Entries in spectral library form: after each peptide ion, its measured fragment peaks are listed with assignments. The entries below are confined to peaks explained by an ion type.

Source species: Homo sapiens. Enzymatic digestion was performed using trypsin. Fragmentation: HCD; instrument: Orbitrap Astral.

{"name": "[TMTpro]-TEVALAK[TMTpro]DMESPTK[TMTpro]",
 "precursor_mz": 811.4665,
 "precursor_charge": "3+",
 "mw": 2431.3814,
 "data": {"305.2123": [90.5, "whole tag"], "406.2618": [48.1, "b1"], "451.3209": [73.5, "y1"], "535.3033": [100.0, "b2"], "616.3619": [41.4, "b3-18"], "634.3737": [78.3, "b3"], "649.4238": [77.6, "y3"], "705.4166": [43.0, "b4"], "718.9357": [25.5, "b8(2+)"], "736.4567": [73.7, "y4"], "818.4879": [31.4, "b5"], "865.5012": [33.8, "y5"], "883.4786": [21.0, "b11-18(2+)"], "900.0060": [30.9, "y11(2+)"], "1111.5583": [30.5, "y7"], "1678.9203": [28.4, "b10-18"]}}
Match confidence: 0.99

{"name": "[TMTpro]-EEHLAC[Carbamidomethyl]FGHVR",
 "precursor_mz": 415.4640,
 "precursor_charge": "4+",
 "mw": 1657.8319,
 "data": {"110.0707": [100.0, "imm(H)"], "120.0812": [44.2, "imm(F)"], "175.1175": [12.9, "y1"], "206.1272": [10.7, "y3(2+)"], "259.1235": [11.0, "y6(3+)"], "305.2155": [36.0, "whole tag"], "350.6795": [39.7, "b3(2+)"], "406.2651": [60.9, "a1"], "434.2556": [27.4, "b1"], "442.7469": [13.8, "b5(2+)"], "468.2654": [45.4, "y4"], "535.3123": [12.4, "a2"], "563.2973": [21.0, "b2"], "846.4020": [19.7, "y7"]}}
Match confidence: 0.99

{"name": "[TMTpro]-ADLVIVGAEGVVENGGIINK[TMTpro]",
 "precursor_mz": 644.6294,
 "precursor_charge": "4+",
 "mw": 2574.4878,
 "data": {"157.0977": [6.1, "int. VG"], "172.0722": [4.0, "int. NG"], "187.0702": [3.3, "int. EG"], "201.0866": [4.4, "int. AE"], "228.1329": [5.0, "int. IN"], "229.0923": [6.8, "int. NGG"], "229.1174": [7.6, "int. DL"], "244.0921": [3.1, "int. EN"], "256.1639": [2.9, "int. GVV"], "258.1068": [9.1, "int. GAE"], "270.1804": [5.0, "int. IVG"], "286.1398": [4.5, "int. EGV"], "305.2133": [8.2, "whole tag"], "342.1777": [4.1, "int. NGGI"], "357.1763": [3.9, "int. VGAE"], "376.2514": [3.2, "b1"], "451.3210": [23.5, "y1"], "491.2789": [13.8, "b2"], "548.3411": [10.9, "y2-17"], "565.3621": [51.0, "y2"], "604.3626": [40.5, "b3"], "675.4348": [4.5, "a4"], "678.4457": [31.5, "y3"], "703.4296": [100.0, "b4"], "816.5124": [41.5, "b5"], "848.5535": [3.8, "y5"], "905.5745": [7.5, "y6"], "915.5854": [12.5, "b6"], "1019.6108": [3.0, "y7"], "1043.6401": [2.8, "b8"], "1172.6765": [2.8, "b9"]}}
Match confidence: 0.99